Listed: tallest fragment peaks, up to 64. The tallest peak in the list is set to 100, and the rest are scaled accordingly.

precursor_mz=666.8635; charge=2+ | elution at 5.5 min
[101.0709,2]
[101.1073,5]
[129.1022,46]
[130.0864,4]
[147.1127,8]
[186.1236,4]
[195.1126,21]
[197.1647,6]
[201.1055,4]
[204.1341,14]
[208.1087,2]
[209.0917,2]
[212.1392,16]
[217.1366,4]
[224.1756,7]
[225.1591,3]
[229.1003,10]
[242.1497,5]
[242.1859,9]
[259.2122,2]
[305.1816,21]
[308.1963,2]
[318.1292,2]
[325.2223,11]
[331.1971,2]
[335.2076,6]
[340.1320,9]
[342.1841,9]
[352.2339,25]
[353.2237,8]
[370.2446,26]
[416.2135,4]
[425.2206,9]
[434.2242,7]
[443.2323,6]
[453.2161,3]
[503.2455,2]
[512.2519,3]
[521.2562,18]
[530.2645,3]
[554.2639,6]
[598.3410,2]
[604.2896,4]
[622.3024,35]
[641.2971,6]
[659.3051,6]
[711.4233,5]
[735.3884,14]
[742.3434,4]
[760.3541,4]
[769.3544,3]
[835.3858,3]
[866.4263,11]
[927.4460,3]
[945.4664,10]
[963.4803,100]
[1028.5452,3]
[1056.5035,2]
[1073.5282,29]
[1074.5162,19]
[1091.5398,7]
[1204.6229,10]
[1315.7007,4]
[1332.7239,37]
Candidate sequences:
1) KLQPMITSETGK (99%)
Theoretical neutral mass: 1331.7119 Da | Precursor mass error: +0.4 ppm | Matched intensity: 79% | Backbone bonds with an ion: 11 of 11 | Stretches of unproven order: none
Peak identities: 963.4803 y_9+, 129.1022 y_1-H2O+, 1332.7239 precursor+, 622.3024 y_6+, 1073.5282 y_10-H2O+, 370.2446 b_3+, 352.2339 b_3-H2O+, 305.1816 y_3+, 1074.5162 y_10-NH3+, 521.2562 y_5+, 204.1341 y_2+, 735.3884 y_7+, 866.4263 y_8+, 229.1003 internal PM, 945.4664 y_9-H2O+, 1204.6229 y_11+, 342.1841 internal PMI, 242.1859 b_2+, 147.1127 y_1+, 224.1756 b_2-H2O+, 1091.5398 y_10+, 434.2242 y_4+, 659.3051 internal PMITSE, 443.2323 internal PMIT, 101.1073 a_1+, 242.1497 internal LQ, 711.4233 b_6+, 130.0864 y_1-NH3+, 604.2896 y_6-H2O+, 186.1236 y_2-H2O+, 416.2135 y_4-H2O+, 201.1055 internal PM-CO, 1028.5452 b_9+, 225.1591 b_2-NH3+, 530.2645 internal PMITS, 503.2455 y_5-H2O+, 598.3410 b_5+, 318.1292 internal TSE, 101.0709 imm Q

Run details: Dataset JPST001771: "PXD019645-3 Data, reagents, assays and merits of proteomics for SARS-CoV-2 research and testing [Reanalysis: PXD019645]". The sample: material: cells. Digest: trypsin. Measurements were performed with Orbitrap Fusion Lumos as the instrument.